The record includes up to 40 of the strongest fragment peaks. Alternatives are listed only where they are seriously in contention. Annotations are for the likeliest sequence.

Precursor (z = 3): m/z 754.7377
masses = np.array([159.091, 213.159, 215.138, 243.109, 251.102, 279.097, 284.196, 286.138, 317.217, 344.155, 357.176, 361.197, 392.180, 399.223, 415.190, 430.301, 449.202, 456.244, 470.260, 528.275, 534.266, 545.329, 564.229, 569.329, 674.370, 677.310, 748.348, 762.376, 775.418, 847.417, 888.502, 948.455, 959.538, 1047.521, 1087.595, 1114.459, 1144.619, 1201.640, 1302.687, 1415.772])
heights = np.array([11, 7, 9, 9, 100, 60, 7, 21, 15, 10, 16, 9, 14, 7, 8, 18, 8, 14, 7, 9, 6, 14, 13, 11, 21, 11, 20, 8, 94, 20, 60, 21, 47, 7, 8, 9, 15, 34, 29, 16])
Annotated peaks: a2 (251.102); y7 (775.418); b2 (279.097); y8 (888.502); y9 (959.538); y12 (1201.640); y13 (1302.687); y6 (674.370); internal LGD (286.138); b7 (748.348); b8 (847.417); y4 (430.301); internal GDIA (357.176); y14 (1415.772); y3 (317.217); y11 (1144.619); y5 (545.329); b3 (392.180); b5 (564.229); b6 (677.310); internal TGGQ (344.155); internal GGQ (243.109); internal LT (215.138); b4 (449.202); y10 (1087.595); internal LGDI (399.223); internal VL (213.159); internal IAV (284.196)
First choice: DYLGDIAVLTGGQAITEDLGIK
Probability: 0.90
PTMs: none; Precursor mass error: +5.4 ppm; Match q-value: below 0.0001

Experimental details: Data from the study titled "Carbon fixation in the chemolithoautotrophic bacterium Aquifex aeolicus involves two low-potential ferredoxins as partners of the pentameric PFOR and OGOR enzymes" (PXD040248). This one is from Aquifex aeolicus. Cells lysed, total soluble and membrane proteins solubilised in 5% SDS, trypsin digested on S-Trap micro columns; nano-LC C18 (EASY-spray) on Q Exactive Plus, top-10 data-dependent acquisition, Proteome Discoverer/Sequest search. Sample conditions: strain: VF5; material: cells; medium: SME mineral medium with thiosulfate under H2/CO2; time: late exponential phase; extract: total protein extract (5% SDS), S-Trap digestion. The protease used was trypsin. Fragmentation used: HCD.